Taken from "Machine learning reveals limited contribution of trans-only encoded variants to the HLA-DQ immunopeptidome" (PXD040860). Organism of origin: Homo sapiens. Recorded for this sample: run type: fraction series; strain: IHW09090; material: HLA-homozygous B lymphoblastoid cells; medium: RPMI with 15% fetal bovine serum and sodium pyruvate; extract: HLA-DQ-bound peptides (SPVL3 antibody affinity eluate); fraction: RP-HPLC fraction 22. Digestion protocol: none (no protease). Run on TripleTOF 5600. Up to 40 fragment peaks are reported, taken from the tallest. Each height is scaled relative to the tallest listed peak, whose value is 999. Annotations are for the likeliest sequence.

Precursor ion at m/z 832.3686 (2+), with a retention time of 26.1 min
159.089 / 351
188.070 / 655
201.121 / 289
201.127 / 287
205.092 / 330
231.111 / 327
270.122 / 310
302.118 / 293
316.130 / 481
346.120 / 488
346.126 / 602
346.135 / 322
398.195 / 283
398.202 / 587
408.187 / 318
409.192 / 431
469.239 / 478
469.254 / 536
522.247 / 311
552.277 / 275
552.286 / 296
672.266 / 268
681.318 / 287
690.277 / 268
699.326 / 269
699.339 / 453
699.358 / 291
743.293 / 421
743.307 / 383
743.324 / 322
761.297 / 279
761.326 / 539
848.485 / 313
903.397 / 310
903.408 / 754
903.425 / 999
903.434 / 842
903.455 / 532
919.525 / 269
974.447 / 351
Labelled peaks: {"316.130": "y2-H2O", "346.126": "b3", "398.202": "internal-PTAQ", "469.239": "internal-PTAQA", "672.266": "b6-H2O", "690.277": "b6", "903.425": "y8"}
Possible sequences: {"TEDWSAAPTAQATEW": "tentative, 60%"}
Precursor neutral mass: 1662.723 Da